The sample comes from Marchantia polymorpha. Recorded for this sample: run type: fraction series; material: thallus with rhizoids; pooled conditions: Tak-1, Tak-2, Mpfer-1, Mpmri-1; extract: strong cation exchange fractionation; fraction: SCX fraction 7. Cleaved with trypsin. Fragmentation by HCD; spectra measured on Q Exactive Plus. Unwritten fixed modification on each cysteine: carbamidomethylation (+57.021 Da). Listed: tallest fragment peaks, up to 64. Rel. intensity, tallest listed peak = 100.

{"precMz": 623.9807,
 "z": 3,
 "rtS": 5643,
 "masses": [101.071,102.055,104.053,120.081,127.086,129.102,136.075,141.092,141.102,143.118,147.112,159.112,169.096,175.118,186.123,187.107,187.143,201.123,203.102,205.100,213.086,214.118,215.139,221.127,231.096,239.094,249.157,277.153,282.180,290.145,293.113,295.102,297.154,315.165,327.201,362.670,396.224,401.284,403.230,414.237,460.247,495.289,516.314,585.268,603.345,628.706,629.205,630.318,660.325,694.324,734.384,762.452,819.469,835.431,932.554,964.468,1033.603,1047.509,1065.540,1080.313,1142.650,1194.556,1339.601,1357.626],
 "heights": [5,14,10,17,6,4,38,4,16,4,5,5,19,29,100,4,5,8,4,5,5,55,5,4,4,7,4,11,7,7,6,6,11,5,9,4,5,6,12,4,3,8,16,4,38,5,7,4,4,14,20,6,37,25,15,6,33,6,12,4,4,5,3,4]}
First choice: NVISVYETETMSLLDR - 0.99
Chemical formula: C80H132N20O29S
Precursor mass error: +0.7 ppm
Cleavages seen: 13 of 15
From protein: Eukaryotic translation initiation factor 3 subunit B (AXG93_2646s1190, A0A176W7B0)
Order taken from the database: N1-V2, E7-T8
Marked peaks: y1 (175.118); y2 (290.145); y3 (403.230); y4 (516.314); y5 (603.345); y6 (734.384); y7 (835.431); y8 (964.468); y10 (1194.556); y11 (1357.626); b2 (214.118); b3 (327.201); b4 (414.237); y9-H2O (1047.509); y11-H2O (1339.601); b4-H2O (396.224); b5-H2O (495.289); a2 (186.123); int. SV-CO (159.112); int. SV-H2O (169.096); int. SV (187.107); int. IS (201.123); int. ET-CO (203.102); int. ET-H2O (213.086); int. ET (231.096); int. YE (293.113); imm(E) (102.055); imm(M) (104.053); imm(Y) (136.075)